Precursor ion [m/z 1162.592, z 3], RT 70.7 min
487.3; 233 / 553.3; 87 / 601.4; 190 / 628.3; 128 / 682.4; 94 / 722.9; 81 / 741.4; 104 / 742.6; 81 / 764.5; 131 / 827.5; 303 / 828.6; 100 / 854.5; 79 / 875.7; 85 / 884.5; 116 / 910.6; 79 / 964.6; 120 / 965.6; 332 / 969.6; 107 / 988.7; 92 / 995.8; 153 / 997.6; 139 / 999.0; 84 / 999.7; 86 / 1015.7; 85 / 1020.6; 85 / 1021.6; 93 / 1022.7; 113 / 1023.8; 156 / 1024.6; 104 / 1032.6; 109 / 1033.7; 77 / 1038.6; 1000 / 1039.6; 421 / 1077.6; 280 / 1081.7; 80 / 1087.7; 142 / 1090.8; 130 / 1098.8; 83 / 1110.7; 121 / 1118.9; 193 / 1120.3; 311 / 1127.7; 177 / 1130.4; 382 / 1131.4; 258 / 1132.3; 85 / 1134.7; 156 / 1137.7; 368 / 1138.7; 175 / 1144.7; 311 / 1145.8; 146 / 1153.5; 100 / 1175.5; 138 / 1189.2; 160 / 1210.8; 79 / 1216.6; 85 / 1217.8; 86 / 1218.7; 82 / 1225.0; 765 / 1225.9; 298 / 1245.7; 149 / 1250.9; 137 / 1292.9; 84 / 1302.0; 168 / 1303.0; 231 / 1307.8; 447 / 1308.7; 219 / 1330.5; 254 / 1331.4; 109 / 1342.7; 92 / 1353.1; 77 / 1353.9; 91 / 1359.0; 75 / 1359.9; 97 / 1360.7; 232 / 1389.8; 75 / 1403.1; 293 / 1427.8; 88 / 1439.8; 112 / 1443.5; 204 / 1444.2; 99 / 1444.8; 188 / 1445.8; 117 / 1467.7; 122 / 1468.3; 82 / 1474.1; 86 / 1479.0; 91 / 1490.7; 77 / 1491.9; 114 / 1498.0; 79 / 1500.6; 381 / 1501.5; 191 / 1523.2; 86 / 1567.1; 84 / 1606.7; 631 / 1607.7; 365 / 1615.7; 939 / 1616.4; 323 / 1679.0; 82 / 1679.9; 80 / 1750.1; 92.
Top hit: AGKPAQESDLIDVDALLAAYHGIVPNPENPDQK (0.99)
PTMs: none
Cleavages seen: 21 of 32
Taxon: Cutibacterium granulosum
Observed mass: 3484.754 Da
Marked peaks:
m/z 487.3: y4
m/z 553.3: b6
m/z 601.4: y5
m/z 682.4: b7
m/z 827.5: y7
m/z 828.6: y7 isotope
m/z 875.7: y16++
m/z 884.5: b9
m/z 969.6: a10
m/z 988.7: y18++
m/z 997.6: b10
m/z 1020.6: y9-H2O
m/z 1038.6: y9
m/z 1039.6: y9 isotope
m/z 1110.7: b11
m/z 1118.9: b22++
m/z 1120.3: y31+++
m/z 1137.7: y10
m/z 1138.7: y10 isotope
m/z 1175.5: b23++
m/z 1225.0: b24++
m/z 1302.0: y24++
m/z 1307.8: y12
m/z 1308.7: y12 isotope
m/z 1330.5: b26++
m/z 1403.1: y26++
m/z 1427.8: y13-NH3
m/z 1439.8: b14
m/z 1443.5: b28++
m/z 1444.8: y13
m/z 1445.8: y13 isotope
m/z 1467.7: y27++
m/z 1500.6: b29++
m/z 1567.1: y29++
m/z 1606.7: b31++
m/z 1615.7: y30++
m/z 1679.0: y15
m/z 1679.9: y15 isotope
m/z 1750.1: y16

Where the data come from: The sample originates from Cutibacterium granulosum DSM 20700. enzyme=trypsin. Measured on Orbitrap Fusion Lumos (CID). The fragment scans are low resolution (about ±0.5 m/z).